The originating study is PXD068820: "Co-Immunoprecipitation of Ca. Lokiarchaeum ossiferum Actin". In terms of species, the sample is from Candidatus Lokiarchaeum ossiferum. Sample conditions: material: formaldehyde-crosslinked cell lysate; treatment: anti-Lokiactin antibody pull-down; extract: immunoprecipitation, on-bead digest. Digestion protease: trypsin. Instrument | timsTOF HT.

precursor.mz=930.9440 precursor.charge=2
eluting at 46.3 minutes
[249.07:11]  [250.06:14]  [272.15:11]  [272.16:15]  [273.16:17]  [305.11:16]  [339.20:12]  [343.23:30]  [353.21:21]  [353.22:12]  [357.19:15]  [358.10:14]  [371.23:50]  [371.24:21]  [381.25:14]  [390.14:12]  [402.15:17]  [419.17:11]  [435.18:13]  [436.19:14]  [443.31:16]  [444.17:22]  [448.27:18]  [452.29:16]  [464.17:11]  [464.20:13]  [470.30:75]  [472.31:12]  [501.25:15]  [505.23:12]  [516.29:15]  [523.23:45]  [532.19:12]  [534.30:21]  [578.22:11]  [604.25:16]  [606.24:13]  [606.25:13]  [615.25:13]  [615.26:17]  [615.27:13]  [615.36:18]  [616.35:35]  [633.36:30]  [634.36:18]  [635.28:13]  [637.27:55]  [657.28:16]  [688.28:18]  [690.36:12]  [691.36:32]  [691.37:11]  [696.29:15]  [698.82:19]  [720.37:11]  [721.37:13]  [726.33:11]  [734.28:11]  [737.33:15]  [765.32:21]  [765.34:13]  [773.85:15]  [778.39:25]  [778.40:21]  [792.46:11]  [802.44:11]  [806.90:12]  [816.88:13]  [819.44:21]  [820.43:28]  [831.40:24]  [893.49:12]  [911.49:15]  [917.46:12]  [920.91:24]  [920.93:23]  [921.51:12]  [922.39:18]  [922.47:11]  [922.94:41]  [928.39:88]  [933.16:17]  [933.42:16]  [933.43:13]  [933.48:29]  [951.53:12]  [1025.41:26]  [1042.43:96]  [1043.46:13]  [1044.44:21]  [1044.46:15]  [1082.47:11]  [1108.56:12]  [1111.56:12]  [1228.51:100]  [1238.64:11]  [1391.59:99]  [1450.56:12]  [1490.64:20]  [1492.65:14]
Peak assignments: 272.16 [b3], 353.22 [b4-H2O], 371.23 [b4], 419.17 [y3-NH3], 436.19 [y3], 452.29 [b5-H2O], 470.30 [b5], 505.23 [y4-H2O], 523.23 [y4], 606.25 [y9-NH3 2+], 615.36 [b6-H2O], 633.36 [b6], 637.27 [y5], 696.29 [y10 2+], 765.34 [y6], 819.44 [b7], 928.39 [y7], 933.48 [b8], 1025.41 [y8-NH3], 1042.43 [y8], 1228.51 [y9], 1391.59 [y10], 1490.64 [y11]
Top hit: ASIVVYWNYQNSTC(+57.02)R
Estimated confidence: very high
Molecular formula: C82H121N23O25S
Theoretical neutral mass: 1859.8625 Da
Error: +5.9 ppm
Bond coverage: 10 of 14
Protein: Protease 1 (P15636)
Position in protein: 272-286
Organism: Achromobacter lyticus
Observed mass: 1859.873 Da
Cleavage: one end was not made by the enzyme
Order not shown by the fragments: A1-I3, T13-R15